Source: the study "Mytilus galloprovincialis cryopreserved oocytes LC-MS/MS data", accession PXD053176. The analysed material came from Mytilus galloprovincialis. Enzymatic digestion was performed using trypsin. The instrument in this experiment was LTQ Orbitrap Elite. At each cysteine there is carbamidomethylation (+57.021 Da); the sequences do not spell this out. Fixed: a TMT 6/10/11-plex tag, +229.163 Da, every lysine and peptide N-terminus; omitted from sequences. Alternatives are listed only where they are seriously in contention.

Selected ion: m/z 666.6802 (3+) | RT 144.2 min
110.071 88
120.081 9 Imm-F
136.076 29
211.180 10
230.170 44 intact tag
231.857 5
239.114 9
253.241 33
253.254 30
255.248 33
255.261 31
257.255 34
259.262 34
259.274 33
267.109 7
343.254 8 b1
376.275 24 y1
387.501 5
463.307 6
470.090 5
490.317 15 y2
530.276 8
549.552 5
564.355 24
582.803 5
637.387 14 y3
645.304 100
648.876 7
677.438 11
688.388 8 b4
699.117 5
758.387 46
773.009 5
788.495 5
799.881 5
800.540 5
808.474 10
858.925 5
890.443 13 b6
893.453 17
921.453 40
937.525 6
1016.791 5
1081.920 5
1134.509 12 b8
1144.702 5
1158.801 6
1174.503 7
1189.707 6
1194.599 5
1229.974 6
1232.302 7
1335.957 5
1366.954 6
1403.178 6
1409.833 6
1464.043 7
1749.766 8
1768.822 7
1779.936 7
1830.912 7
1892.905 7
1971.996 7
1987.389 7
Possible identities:
  IMVDSDEDNIFNK - good
Calculated mass: 1997.0181 Da
Precursor error: +0.3 ppm
Explained intensity: 15%
Bond coverage: 7 of 12
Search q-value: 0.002
Protein: Aquaporin-4 (MGAL_10B013860, A0A8B6BQC5)
Location: 273-285
Taxon: Mytilus galloprovincialis
Observed mass: 1997.019 Da